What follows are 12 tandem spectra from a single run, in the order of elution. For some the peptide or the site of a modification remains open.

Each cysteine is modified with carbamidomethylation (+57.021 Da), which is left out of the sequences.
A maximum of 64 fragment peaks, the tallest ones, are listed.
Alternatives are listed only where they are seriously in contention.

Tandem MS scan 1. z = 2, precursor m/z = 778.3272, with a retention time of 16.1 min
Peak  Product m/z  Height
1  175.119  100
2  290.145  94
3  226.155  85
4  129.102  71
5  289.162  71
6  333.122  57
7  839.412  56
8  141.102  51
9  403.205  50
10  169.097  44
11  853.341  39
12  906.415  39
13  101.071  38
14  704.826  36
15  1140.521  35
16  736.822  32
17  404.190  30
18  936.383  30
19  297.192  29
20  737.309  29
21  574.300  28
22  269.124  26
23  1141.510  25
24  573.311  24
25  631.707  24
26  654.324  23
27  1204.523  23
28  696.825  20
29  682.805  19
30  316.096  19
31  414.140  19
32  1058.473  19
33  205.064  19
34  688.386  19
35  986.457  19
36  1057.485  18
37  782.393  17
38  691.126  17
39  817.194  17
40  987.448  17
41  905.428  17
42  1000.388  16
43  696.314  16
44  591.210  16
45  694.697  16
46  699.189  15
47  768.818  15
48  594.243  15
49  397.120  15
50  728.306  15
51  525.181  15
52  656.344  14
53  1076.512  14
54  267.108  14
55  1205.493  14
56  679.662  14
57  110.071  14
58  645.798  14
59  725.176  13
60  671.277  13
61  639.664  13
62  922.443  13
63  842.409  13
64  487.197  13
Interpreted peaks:
175.12	y1
290.15	y2
404.19	y3
574.30	y5
205.06	b2
333.12	b3
269.12	b3-CH4SO
316.10	b3-NH3
101.07	imm. Q
Ranking: {"M[Oxidation]GQMAMGGAMGINN[Deamidated]R": 0.35, "MGQMAMGGAM[Oxidation]GIN[Deamidated]NR": 0.15, "anything else": 0.50}

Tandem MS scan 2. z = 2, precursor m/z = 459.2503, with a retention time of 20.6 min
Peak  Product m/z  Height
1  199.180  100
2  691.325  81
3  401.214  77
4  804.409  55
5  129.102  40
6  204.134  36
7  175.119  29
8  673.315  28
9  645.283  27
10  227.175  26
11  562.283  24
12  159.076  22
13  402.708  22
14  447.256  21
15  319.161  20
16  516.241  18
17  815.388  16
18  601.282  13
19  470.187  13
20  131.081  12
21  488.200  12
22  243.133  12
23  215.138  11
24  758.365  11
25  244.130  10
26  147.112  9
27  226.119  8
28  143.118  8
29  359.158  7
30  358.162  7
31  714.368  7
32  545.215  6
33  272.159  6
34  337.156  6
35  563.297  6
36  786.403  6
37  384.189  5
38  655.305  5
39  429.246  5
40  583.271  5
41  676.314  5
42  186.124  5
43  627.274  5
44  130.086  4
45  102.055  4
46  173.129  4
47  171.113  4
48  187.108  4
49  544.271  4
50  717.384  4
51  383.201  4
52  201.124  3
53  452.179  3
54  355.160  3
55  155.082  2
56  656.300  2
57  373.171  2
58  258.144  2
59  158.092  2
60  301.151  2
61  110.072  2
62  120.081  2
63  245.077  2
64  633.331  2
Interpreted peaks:
147.11	y1
204.13	y2
244.13	b2
359.16	b3
601.28	b5
714.37	b6
129.10	y1-H2O
130.09	y1-NH3
186.12	y2-H2O
187.11	y2-NH3
226.12	b2-H2O
583.27	b5-H2O
102.06	imm. E
Ranking: {"KN[Deamidated]DLELGK": 0.75, "anything else": 0.25}

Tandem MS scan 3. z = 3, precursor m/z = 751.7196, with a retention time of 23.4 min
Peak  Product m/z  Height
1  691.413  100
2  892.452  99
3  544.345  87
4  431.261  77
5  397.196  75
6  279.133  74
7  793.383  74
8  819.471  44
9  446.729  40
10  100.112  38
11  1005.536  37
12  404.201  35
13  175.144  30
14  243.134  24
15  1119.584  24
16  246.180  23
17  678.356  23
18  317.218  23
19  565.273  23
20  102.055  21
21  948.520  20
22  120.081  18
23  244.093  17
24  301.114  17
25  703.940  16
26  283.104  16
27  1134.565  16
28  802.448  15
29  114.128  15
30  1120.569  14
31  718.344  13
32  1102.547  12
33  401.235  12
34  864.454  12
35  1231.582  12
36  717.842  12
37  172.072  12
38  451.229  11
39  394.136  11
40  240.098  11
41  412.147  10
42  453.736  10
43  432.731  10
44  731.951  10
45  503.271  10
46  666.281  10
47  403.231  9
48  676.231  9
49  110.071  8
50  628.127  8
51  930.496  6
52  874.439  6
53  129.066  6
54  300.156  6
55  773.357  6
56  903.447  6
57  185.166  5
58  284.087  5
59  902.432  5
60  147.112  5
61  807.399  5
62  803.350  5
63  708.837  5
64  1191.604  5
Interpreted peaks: nothing assigned
Ranking: none found

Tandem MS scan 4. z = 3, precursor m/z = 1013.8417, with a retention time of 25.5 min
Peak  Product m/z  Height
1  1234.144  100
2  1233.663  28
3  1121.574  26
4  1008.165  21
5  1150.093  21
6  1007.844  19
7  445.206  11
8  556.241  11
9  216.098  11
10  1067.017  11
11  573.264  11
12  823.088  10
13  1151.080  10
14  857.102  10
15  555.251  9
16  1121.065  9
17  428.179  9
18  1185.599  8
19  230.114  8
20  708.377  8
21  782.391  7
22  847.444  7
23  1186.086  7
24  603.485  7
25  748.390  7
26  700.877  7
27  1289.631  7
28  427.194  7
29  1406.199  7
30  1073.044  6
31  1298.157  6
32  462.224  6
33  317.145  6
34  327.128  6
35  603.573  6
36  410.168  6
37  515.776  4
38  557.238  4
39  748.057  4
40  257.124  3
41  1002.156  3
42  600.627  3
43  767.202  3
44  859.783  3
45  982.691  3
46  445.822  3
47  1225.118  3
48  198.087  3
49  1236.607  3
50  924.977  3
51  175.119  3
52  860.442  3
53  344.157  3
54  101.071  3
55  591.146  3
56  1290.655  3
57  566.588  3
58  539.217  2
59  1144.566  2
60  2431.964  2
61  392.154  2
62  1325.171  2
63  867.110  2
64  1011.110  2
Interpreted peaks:
175.12	y1
708.38	y7
515.78	y10(2+)
1144.57	y12
782.39	y16(2+)
860.44	y17(2+)
924.98	y18(2+)
1073.04	y21(2+)
1121.57	y22(2+)
1150.09	y23(2+)
1185.60	y24(2+)
1234.14	y25(2+)
1298.16	y26(2+)
230.11	b2
317.15	b3
445.21	b4
573.26	b5
1289.63	y26-NH3(2+)
427.19	b4-H2O
428.18	b4-NH3
555.25	b5-H2O
556.24	b5-NH3
101.07	a1
1007.84	parent-H2O(3+)
1008.17	parent-NH3(3+)
198.09	internal SQ-H2O
216.10	internal SQ
257.12	internal QQ
344.16	internal SQQ
Ranking: {"QTSQQPAGPPAQQ[Deamidated]RPPPQGGPPQPGPGPQR": 0.80, "QTSQQPAGPPAQQRPPPQ[Deamidated]GGPPQPGPGPQR": 0.10, "QTSQQPAGPPAQ[Deamidated]QRPPPQGGPPQPGPGPQR": 0.05}
From protein: Synapsin-1 (Syn1, O88935)
Residues: 447-476

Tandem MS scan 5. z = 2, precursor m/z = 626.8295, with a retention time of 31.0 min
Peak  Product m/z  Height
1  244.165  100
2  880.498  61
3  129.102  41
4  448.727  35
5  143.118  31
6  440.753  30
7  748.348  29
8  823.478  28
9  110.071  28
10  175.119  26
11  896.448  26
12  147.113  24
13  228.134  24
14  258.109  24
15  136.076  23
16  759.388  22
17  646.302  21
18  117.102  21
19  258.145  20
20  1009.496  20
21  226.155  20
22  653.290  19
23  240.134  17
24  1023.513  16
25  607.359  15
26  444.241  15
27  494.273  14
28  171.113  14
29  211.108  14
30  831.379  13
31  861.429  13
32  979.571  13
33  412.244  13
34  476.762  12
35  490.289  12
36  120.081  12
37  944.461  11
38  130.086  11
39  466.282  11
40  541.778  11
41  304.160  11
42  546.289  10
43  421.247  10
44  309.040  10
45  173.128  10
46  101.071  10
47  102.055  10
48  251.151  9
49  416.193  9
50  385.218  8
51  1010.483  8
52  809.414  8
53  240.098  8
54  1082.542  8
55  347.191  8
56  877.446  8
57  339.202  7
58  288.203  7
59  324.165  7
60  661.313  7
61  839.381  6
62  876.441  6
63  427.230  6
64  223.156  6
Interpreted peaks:
147.11	y1
244.17	y2
444.24	y4
646.30	y6
759.39	y7
896.45	y8
448.73	y8(2+)
1082.54	y10
541.78	y10(2+)
171.11	b2
258.15	b3
494.27	b5
607.36	b6
809.41	b8
1009.50	b10
129.10	y1-H2O
130.09	y1-NH3
226.16	y2-H2O
240.13	b3-H2O
339.20	b4-H2O
143.12	a2
223.16	internal HI-CO
251.15	internal HI
324.17	internal SVH
102.06	imm. E
110.07	imm. H
Ranking: {"GISVHISN[Deamidated]AEPK": 0.98}
Modifications: deamidation on N8
Monoisotopic mass: 1251.6459 Da
Precursor error: -1.2 ppm
Explained intensity: 49%
From protein: TAR DNA-binding protein 43 (Tardbp, Q921F2)
Residues: 252-263
Residues the ladder does not order: G1-I2, S7-N8, A9-E10

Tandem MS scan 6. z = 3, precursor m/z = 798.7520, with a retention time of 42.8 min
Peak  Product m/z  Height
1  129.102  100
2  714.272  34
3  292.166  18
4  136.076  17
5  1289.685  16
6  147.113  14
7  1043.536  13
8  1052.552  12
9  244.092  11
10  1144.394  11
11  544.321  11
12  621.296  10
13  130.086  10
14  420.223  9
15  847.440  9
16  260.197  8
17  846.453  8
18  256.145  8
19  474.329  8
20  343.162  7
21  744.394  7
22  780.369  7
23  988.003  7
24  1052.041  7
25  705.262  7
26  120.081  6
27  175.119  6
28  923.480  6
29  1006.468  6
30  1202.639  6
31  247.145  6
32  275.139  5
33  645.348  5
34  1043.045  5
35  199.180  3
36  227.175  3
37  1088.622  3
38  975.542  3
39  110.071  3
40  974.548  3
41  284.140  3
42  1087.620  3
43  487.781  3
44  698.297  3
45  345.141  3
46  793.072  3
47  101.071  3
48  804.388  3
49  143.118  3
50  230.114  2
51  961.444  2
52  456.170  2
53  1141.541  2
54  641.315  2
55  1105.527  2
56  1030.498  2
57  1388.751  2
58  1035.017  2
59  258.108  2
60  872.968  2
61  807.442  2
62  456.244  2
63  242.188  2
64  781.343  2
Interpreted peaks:
147.11	y1
260.20	y2
474.33	y4
846.45	y7
974.55	y8
487.78	y8(2+)
1087.62	y9
544.32	y9(2+)
1202.64	y10
1289.69	y11
645.35	y11(2+)
1388.75	y12
872.97	y15(2+)
923.48	y16(2+)
988.00	y17(2+)
1052.04	y18(2+)
744.39	y19(3+)
292.17	b2
420.22	b3
275.14	b4(2+)
1006.47	b8
129.10	y1-H2O
130.09	y1-NH3
242.19	y2-H2O
1043.05	y18-H2O(2+)
1043.54	y18-NH3(2+)
793.07	parent-NH3(3+)
345.14	internal TDQ
456.24	internal DQLV
101.07	imm. Q
136.08	imm. Y
1052.55	y18(2+)+i
1088.62	y9+i
Ranking: {"YKQETDQLVSN[Deamidated]LKEENTLLK": 0.95}
Modifications: deamidation on N11
Monoisotopic mass: 2393.2326 Da
Precursor error: +0.7 ppm
Explained intensity: 66%
From protein: Unconventional myosin-Va (Myo5a, Q99104)
Residues: 1016-1035
Residues the ladder does not order: D6-L8, E14-N16, T17-L18

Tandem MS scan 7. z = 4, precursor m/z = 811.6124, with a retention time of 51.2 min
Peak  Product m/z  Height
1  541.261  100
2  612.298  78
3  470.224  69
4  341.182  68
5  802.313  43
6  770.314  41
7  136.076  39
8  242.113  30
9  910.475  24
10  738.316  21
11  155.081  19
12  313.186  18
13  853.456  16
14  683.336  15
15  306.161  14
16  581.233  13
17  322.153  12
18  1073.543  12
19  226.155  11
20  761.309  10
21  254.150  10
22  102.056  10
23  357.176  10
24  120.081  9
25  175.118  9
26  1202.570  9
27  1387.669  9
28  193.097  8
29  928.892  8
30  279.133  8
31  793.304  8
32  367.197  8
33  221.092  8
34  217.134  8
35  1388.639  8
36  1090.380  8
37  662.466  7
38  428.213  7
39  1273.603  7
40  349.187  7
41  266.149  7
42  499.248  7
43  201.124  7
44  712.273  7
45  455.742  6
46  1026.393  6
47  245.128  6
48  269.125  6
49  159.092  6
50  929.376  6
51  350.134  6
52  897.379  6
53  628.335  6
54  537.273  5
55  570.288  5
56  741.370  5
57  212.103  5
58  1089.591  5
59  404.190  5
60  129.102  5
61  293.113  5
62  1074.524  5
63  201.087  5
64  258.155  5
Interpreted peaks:
175.12	y1
322.15	y2
581.23	y5
712.27	y6
802.31	y15(2+)
928.89	y18(2+)
245.13	b2
853.46	b10
910.48	b11
1073.54	b12
1202.57	b13
1387.67	b15
258.16	y2-CH4SO
770.31	y15-CH4SO(2+)
793.30	y15-H2O(2+)
217.13	a2
254.15	internal PGV
266.15	internal PPA
269.13	internal NPG
350.13	internal GYE
367.20	internal PPAT
102.06	imm. E
120.08	imm. F
136.08	imm. Y
Ranking: {"FPPLGGGGGIGYEANPGVPPATMSGSM[Dioxidation]MGSDM[Oxidation]R": 0.40, "anything else": 0.60}

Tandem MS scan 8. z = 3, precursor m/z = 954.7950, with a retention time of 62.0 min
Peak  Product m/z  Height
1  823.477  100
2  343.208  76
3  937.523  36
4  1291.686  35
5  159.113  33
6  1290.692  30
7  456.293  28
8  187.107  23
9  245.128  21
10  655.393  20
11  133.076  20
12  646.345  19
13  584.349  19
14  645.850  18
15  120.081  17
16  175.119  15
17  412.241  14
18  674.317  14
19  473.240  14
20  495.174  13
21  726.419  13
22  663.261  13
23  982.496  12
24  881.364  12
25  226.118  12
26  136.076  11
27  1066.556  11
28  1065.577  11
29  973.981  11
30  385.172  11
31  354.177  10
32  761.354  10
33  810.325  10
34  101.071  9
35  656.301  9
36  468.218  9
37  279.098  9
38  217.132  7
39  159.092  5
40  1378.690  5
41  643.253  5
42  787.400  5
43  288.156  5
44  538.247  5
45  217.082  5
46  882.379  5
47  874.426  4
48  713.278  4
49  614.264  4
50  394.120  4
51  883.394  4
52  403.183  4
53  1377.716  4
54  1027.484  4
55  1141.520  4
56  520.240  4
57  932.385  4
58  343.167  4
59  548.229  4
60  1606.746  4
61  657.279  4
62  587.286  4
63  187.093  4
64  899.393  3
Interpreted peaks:
175.12	y1
343.21	y3
456.29	y4
584.35	y5
655.39	y6
726.42	y7
823.48	y8
412.24	y8(2+)
937.52	y9
1065.58	y10
1290.69	y12
645.85	y12(2+)
1377.72	y13
982.50	y18(2+)
187.11	b2
288.16	b3
403.18	b4
973.98	y18-NH3(2+)
385.17	b4-H2O
548.23	b5-H2O
663.26	b6-H2O
810.33	b7-H2O
881.36	b8-H2O
159.11	a2
217.08	internal TD
217.13	internal PF-CO
226.12	internal PQ
245.13	internal PF
279.10	internal DY
354.18	internal PQQ
468.22	internal PQQN
473.24	internal PFLN[Deamidated]
495.17	internal TDYD
587.29	internal PFLN[Deamidated]N
674.32	internal PFLN[Deamidated]NS
101.07	imm. Q
120.08	imm. F
136.08	imm. Y
1291.69	y12+i
Ranking: {"SVTDYDFAPFLN[Deamidated]NSPQQNPAAQLPAR": 0.45, "SVTDYDFAPFLNN[Deamidated]SPQQNPAAQLPAR": 0.45}
From protein: Unconventional myosin-VI (Myo6, Q64331)
Residues: 1110-1135

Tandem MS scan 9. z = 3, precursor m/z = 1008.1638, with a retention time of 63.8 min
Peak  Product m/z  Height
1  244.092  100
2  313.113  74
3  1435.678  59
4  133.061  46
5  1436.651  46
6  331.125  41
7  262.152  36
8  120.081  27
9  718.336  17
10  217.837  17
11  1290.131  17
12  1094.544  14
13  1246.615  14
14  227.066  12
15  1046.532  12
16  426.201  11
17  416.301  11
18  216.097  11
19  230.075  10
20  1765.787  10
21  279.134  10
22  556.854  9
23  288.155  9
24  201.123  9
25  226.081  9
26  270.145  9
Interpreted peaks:
416.30	y3
1094.54	y9
1435.68	y12
718.34	y12(2+)
1246.62	y22(2+)
1290.13	y23(2+)
244.09	b2
331.13	b3
226.08	b2-H2O
227.07	b2-NH3
313.11	b3-H2O
426.20	b4-H2O
216.10	a2
201.12	internal SL
270.15	internal SLS-H2O
288.16	internal SLS
120.08	imm. F
Ranking: {"DQSLSSN[Deamidated]SILLVSELPEDGFTEEDIRK": 0.40, "anything else": 0.60}

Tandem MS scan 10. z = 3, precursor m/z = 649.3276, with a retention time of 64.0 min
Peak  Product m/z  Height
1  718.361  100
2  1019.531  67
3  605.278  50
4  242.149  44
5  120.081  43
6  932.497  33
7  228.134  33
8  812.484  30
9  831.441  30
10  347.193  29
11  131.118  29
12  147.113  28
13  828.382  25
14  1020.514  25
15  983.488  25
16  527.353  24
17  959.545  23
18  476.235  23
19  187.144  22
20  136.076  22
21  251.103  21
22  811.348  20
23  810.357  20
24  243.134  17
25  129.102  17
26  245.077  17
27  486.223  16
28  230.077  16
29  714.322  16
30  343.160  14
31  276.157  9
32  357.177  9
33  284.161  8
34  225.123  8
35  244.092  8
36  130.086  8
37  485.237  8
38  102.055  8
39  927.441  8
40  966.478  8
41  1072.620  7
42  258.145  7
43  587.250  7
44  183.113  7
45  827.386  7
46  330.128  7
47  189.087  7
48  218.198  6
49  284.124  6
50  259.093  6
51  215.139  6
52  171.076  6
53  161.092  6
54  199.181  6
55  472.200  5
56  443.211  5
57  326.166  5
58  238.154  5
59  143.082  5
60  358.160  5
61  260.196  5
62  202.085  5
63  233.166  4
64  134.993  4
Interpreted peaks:
147.11	y1
276.16	y2
347.19	y3
476.24	y4
605.28	y5
718.36	y6
831.44	y7
932.50	y8
1019.53	y9
242.15	b2
357.18	b3
486.22	b4
714.32	b6
828.38	b7
927.44	b8
129.10	y1-H2O
130.09	y1-NH3
258.15	y2-H2O
225.12	b2-NH3
810.36	b7-H2O
811.35	b7-NH3
161.09	internal ST-CO
171.08	internal ST-H2O
187.14	internal TL-CO
189.09	internal ST
215.14	internal TL
230.08	internal DN
243.13	internal EL
244.09	internal QN[Deamidated]
245.08	internal N[Deamidated]E
259.09	internal EE
330.13	internal EEA
343.16	internal LDN
358.16	internal N[Deamidated]EL
443.21	internal LEEA
472.20	internal ELDN
102.06	imm. E
Ranking: {"LQN[Deamidated]ELDNVSTLLEEAEK": 0.85, "LQ[Deamidated]NELDNVSTLLEEAEK": 0.05}
Modifications: deamidation on N3
Monoisotopic mass: 1944.9528 Da
Precursor error: +4.2 ppm
Explained intensity: 66%
From protein: Myosin-10 (Myh10, Q61879)
Residues: 1285-1301
Residues the ladder does not order: L1-Q2, L5-D6

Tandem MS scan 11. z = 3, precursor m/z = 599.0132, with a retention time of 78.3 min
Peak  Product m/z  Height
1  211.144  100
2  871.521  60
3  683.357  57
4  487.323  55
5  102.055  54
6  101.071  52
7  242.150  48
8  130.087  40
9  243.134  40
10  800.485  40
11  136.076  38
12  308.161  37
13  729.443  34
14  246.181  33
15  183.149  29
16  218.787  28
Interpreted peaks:
246.18	y2
487.32	y4
729.44	y6
800.49	y7
871.52	y8
683.36	b6
130.09	y1-NH3
102.06	a1
183.15	internal PL-CO
211.14	internal PL
242.15	internal IQ
243.13	internal LE
101.07	imm. Q
Ranking: {"ETLEPLIQAAQ[Deamidated]LLQVK": 0.85, "anything else": 0.15}
Modifications: deamidation on Q11
Monoisotopic mass: 1794.0139 Da
Precursor error: +2.2 ppm
Explained intensity: 86%
From protein: Unconventional myosin-Va (Myo5a, Q99104)
Residues: 1740-1755
Residues the ladder does not order: E1-L6, I7-Q8, Q11-L12, L13-Q14, V15-K16

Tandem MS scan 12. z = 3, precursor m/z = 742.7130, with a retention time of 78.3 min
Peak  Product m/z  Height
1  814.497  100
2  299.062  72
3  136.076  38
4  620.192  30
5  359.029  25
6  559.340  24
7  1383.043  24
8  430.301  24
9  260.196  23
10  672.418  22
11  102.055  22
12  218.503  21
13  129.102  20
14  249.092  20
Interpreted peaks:
260.20	y2
430.30	y4
559.34	y5
672.42	y6
814.50	y8
249.09	b2
129.10	y1-H2O
102.06	imm. E
136.08	imm. Y
Ranking: {"M[Oxidation]TLVASEDYGDTLAAIQ[Deamidated]GLLK": 0.90}
Modifications: oxidation on M1 and deamidation on Q17
Monoisotopic mass: 2225.1137 Da
Precursor error: +1.6 ppm
Explained intensity: 63%
From protein: Spectrin alpha chain, non-erythrocytic 1 (Sptan1, P16546)
Residues: 1890-1910
Residues the ladder does not order: M1-T2, L3-L13, G18-L19, L20-K21

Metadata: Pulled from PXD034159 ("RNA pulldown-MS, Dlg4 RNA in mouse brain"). This one is from Mus musculus. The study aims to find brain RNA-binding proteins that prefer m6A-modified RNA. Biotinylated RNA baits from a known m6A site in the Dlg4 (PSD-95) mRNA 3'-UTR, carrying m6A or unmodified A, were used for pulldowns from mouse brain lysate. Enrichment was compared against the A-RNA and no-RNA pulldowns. Conditions of this sample: material: brain lysate; extract: RNA pulldown eluate (biotin elution). Digest: trypsin. MS/MS acquired on Q Exactive HF.